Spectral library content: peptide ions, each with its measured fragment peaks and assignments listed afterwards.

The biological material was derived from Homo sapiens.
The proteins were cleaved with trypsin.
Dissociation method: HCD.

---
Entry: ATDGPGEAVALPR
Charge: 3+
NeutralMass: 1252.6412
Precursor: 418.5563
mass_to_charge: [120.08, 127.09, 143.12, 145.10, 149.02, 155.08, 157.13, 171.11, 173.09, 173.13, 175.12, 255.15, 272.17, 278.19, 284.13, 341.15, 355.16, 359.21, 385.26, 412.19, 438.16, 455.27, 456.30, 481.21, 499.22, 555.37, 592.24, 610.25, 611.34, 626.40, 628.26, 634.38, 663.29, 681.29, 699.30, 707.41, 725.44, 746.35, 755.45, 812.47]
intensity: [3, 3, 7, 7, 4, 6, 4, 4, 6, 4, 13, 17, 24, 3, 8, 3, 7, 9, 22, 3, 3, 3, 100, 4, 3, 27, 4, 9, 3, 18, 10, 4, 3, 9, 12, 7, 6, 3, 3, 4]
ion: [null, null, "int(AV-CO)", "a2", null, "b2-H2O", null, "int(AV)", "b2", null, "y1", "y2-NH3", "y2", "y5++", "int(PGE)", "int(GPGE)", "int(PGEA)", null, "y3", null, null, "y9++", "y4", "b6-H2O", "b6", "y5", null, "b7-H2O", null, "y6", "b7", null, null, "b8-H2O", "b8", null, null, null, "y7", "y8"]
Posterior probability: 0.99

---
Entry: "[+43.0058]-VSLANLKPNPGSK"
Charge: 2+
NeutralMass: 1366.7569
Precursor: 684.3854
mass_to_charge: [110.07, 115.09, 120.08, 129.10, 136.08, 143.08, 147.11, 173.13, 175.12, 180.10, 187.14, 201.12, 212.10, 215.14, 230.11, 242.15, 244.09, 244.17, 325.19, 341.22, 343.20, 359.03, 388.22, 414.24, 429.09, 513.29, 515.77, 554.33, 564.30, 569.83, 599.32, 613.35, 662.88, 727.41, 840.49, 937.51, 954.54, 1008.55, 1025.57, 1127.59]
intensity: [17, 17, 19, 31, 18, 18, 19, 12, 13, 12, 25, 14, 17, 16, 35, 34, 13, 12, 32, 14, 32, 19, 39, 24, 14, 17, 21, 22, 100, 14, 75, 36, 24, 36, 17, 14, 38, 13, 35, 27]
ion: [null, "a1", null, "y1-H2O", null, "b1", "y1", "int(SL-CO)", null, null, null, "int(SL)", "b2-H2O", null, "b2", null, null, null, "b3-H2O", null, "b3", null, "y4", "b4", null, "y10++", null, null, null, "y11++", "y6", "y12++", null, "y7", "y8", "y9-NH3", "y9", "y10-NH3", "y10", null]
Posterior probability: 0.99

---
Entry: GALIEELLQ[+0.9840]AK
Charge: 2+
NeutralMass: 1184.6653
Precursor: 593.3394
mass_to_charge: [129.10, 130.09, 147.11, 197.13, 199.18, 215.14, 218.15, 221.08, 227.18, 239.09, 242.15, 243.13, 268.98, 281.05, 285.01, 299.06, 310.21, 327.24, 329.18, 347.19, 355.07, 355.23, 371.19, 439.26, 460.28, 466.27, 484.28, 485.26, 529.31, 573.36, 595.31, 613.32, 614.32, 702.40, 726.41, 813.43, 831.45, 944.53, 1057.62, 1058.62]
intensity: [3, 2, 5, 16, 18, 3, 14, 8, 7, 6, 62, 5, 3, 2, 16, 8, 2, 14, 12, 13, 100, 9, 2, 2, 14, 2, 4, 1, 2, 9, 2, 2, 3, 22, 4, 7, 73, 31, 3, 3]
ion: ["y1-H2O", "y1-NH3", "y1", null, "int(LI-CO)", "int(IE-CO)", "y2", null, "int(LI)", null, "b3", "int(IE)", null, null, null, null, null, "a4", "y3-H2O", "y3", null, "b4", null, null, "y4", "b5-H2O", "b5", "int(LIEE)", "y9++", "y5", "b6-H2O", "b6", null, "y6", "b7", "y7-H2O", "y7", "y8", "y9", "y9 13C"]
Posterior probability: 0.99

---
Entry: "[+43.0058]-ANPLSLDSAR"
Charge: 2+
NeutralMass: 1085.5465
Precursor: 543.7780
mass_to_charge: [120.08, 129.10, 136.08, 143.08, 147.11, 175.12, 183.15, 186.09, 192.10, 199.18, 201.12, 211.14, 218.15, 229.09, 229.12, 230.11, 231.11, 237.12, 242.15, 298.18, 326.14, 333.19, 429.74, 448.21, 515.28, 561.29, 569.37, 627.31, 631.32, 648.33, 658.32, 712.38, 722.37, 731.35, 746.34, 759.37, 761.41, 844.44, 858.46, 859.45]
intensity: [28, 14, 21, 21, 12, 25, 33, 15, 11, 9, 56, 17, 18, 19, 28, 20, 13, 12, 18, 9, 9, 30, 29, 30, 29, 23, 15, 10, 11, 100, 24, 9, 14, 20, 12, 17, 34, 22, 88, 51]
ion: [null, null, null, null, null, "y1", null, null, null, null, null, null, null, "b2", null, null, null, null, null, "int(PLS)", "b3", "y3", "y8++", "y4", null, "y5", null, null, null, "y6", null, null, null, null, null, null, "y7", null, "y8", null]
Posterior probability: 0.99

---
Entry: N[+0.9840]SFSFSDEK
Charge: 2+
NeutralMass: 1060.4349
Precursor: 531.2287
mass_to_charge: [120.08, 129.07, 129.10, 130.05, 130.09, 147.11, 156.08, 157.06, 175.07, 185.06, 187.15, 189.10, 203.07, 207.11, 215.14, 231.11, 235.11, 240.14, 258.15, 276.16, 304.13, 322.14, 332.13, 350.14, 391.19, 419.16, 437.17, 464.96, 478.22, 479.23, 515.31, 566.21, 625.29, 694.31, 712.32, 841.37, 844.47, 845.47, 859.39, 946.42]
intensity: [90, 10, 11, 4, 5, 9, 6, 13, 24, 5, 12, 4, 19, 27, 5, 9, 13, 5, 23, 29, 14, 4, 13, 4, 9, 8, 5, 7, 31, 4, 7, 4, 45, 6, 100, 5, 4, 11, 43, 5]
ion: ["Imm-F", null, "y1-H2O", null, "y1-NH3", "y1", null, null, "a2", "b2-H2O", null, null, "b2", "int(SF-CO)", null, null, "int(SF)", null, "y2-H2O", "y2", null, "a3", "b3-H2O", "b3", "y3", "b4-H2O", "b4", null, "y4", null, null, null, "y5", "y6-H2O", "y6", "y7-H2O", null, null, "y7", "y8"]
Posterior probability: 0.99